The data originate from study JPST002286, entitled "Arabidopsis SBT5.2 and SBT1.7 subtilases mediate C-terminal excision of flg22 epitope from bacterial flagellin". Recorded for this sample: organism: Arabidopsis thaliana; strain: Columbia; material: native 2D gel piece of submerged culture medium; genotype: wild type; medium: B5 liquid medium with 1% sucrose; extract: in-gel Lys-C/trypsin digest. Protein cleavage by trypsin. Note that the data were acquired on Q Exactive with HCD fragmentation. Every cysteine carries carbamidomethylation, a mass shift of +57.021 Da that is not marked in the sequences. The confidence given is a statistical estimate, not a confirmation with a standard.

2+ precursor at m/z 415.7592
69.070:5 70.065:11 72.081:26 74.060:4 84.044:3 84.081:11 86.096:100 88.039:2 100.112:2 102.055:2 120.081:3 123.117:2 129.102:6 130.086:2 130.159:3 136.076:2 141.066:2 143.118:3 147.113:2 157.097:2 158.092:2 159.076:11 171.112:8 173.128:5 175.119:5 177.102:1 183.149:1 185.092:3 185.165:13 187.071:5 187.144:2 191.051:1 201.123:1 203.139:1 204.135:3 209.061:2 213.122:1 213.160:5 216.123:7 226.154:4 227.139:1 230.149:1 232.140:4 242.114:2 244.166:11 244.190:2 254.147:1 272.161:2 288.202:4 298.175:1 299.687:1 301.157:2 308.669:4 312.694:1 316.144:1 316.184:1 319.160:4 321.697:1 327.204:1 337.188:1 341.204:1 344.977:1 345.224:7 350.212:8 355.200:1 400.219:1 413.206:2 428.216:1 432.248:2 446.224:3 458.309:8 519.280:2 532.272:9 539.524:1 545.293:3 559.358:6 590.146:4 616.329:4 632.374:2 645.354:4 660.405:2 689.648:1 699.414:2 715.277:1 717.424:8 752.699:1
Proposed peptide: IGTTLIGR (99%)
PTMs: none | Formula: C36H67N11O11 | Monoisotopic mass: 829.5022 Da | Error: +2.0 ppm | Explained intensity: 48% | Backbone bonds with an ion: 7 of 7 | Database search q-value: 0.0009
Peak identities: 86.10: L/I immonium | 159.08: int GT | 244.17: a3 | 171.11: b2 | 458.31: y4 | 717.42: y7 | 350.21: y7-H2O 2+ | 345.22: y3 | 559.36: y5 | 175.12: y1 | 74.06: T immonium | 232.14: y2 | 143.12: a2 | 141.07: int GT-H2O | 660.41: y6 | 699.41: y7-H2O | 158.09: y1-NH3 | 272.16: b3 | 355.20: b4-H2O | 321.70: y6-H2O 2+ | 254.15: b3-H2O